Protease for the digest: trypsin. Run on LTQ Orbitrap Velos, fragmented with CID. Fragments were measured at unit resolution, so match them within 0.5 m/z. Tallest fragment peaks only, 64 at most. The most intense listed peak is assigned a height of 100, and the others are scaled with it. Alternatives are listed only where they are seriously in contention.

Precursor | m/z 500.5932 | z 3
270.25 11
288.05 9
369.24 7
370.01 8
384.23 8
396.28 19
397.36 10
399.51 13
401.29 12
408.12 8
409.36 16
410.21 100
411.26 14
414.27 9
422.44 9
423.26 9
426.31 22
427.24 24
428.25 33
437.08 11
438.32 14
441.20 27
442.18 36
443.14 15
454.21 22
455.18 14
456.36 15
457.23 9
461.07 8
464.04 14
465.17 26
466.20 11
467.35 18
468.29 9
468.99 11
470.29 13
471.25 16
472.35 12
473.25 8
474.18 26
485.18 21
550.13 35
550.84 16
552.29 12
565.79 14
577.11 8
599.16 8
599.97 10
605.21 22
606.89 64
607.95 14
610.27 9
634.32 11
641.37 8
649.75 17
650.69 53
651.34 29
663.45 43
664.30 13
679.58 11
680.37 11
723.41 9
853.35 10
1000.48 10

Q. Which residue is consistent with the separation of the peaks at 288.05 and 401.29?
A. The distance between the peaks is 113.24, which fits the residue mass of leucine or isoleucine (L/I), 113.08.

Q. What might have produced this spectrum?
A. SSILVFDDAPHYK(+8)
Confidence: 99%
Not ruled out: n/a

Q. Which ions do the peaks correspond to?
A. 288.05 (b_3+); 370.01 (y_6++); 384.23 (b_4-NH3+); 401.29 (b_4+); 427.24 (y_7++); 550.13 (y_9++); 552.29 (y_4+); 606.89 (y_10++); 663.45 (y_11++); 853.35 (y_7+); 1000.48 (y_8+)

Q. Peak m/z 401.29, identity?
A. What appears at m/z 401.29 is b_4+, namely the first 4 residues (SSIL), charge 1+.

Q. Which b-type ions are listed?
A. b3 and b4.